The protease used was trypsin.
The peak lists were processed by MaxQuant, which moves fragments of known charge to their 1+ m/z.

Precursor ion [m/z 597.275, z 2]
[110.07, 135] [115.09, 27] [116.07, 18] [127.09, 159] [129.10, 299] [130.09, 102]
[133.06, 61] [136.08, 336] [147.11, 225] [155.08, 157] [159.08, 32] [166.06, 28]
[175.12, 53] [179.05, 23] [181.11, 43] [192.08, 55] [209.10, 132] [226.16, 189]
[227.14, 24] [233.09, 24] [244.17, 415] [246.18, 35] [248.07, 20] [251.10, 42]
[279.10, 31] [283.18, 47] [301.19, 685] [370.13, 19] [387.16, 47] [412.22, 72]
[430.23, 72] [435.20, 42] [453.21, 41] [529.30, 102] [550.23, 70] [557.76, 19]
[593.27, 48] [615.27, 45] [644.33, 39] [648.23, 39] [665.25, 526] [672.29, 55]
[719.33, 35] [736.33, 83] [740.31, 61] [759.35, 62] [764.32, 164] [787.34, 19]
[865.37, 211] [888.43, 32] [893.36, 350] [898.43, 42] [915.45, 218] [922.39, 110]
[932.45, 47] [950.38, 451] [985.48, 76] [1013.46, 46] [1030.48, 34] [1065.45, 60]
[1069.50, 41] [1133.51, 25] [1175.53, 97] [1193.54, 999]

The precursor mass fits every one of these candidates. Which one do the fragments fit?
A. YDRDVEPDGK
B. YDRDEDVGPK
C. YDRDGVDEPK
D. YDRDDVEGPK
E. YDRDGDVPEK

Candidate D: YDRDDVEGPK.

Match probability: 0.99
Peak labels:
mz,ion
147.11,y1
244.17,y2
301.19,y3
430.23,y4
529.30,y5
644.33,y6
759.35,y7
915.45,y8
1030.48,y9
279.10,b2
435.20,b3
550.23,b4
665.25,b5
764.32,b6
893.36,b7
950.38,b8
129.10,y1-18
130.09,y1-17
226.16,y2-18
227.14,y2-17
283.18,y3-18
412.22,y4-18
898.43,y8-17
1013.46,y9-17
648.23,b5-17
251.10,a2
736.33,a6
865.37,a7
922.39,a8
1193.54,prec
127.09,GP-28 internal
155.08,GP internal
387.16,DRD internal
136.08,Y immonium